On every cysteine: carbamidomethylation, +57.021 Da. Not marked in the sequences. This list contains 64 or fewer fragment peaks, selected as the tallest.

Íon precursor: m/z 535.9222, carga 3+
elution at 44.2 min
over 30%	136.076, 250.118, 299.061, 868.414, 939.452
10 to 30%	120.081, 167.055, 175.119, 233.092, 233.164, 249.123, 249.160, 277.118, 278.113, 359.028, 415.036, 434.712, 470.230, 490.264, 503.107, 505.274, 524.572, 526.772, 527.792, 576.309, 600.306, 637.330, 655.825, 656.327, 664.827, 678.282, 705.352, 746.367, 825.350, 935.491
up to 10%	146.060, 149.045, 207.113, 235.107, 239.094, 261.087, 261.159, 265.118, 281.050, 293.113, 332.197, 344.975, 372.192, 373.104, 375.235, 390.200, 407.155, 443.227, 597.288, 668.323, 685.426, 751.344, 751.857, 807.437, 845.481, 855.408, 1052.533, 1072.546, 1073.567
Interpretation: NYEFLAYEASKDR, secure
Modifications: none
Theoretical neutral mass: 1604.7471 Da
Protein: D-amino acid oxidase regulator (DAOA, P59103)
Protein positions: 110-122
Organism: Homo sapiens
Labelled peaks:
- 120.081: Imm-F
- 136.076: Imm-Y
- 175.119: y1
- 207.113: internal-AY-CO
- 233.164: internal-FL-CO
- 235.107: internal-AY
- 249.123: internal-EF-CO
- 250.118: a2
- 261.087: b2-NH3
- 261.159: internal-FL
- 265.118: internal-YE-CO
- 277.118: internal-EF
- 278.113: b2
- 293.113: internal-YE
- 332.197: internal-FLA
- 372.192: internal-EFL-H2O
- 390.200: internal-EFL
- 407.155: b3
- 434.712: y7++
- 470.230: y8++
- 505.274: y4
- 526.772: y9++
- 576.309: y5
- 600.306: y10++
- 655.825: y11-H2O++
- 656.327: y11-H2O++ isotope
- 664.827: y11++
- 705.352: y6
- 868.414: y7
- 939.452: y8
- 1052.533: y9

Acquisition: Source species: Homo sapiens. Proteins were proteolysed with trypsin. Fragmented by HCD.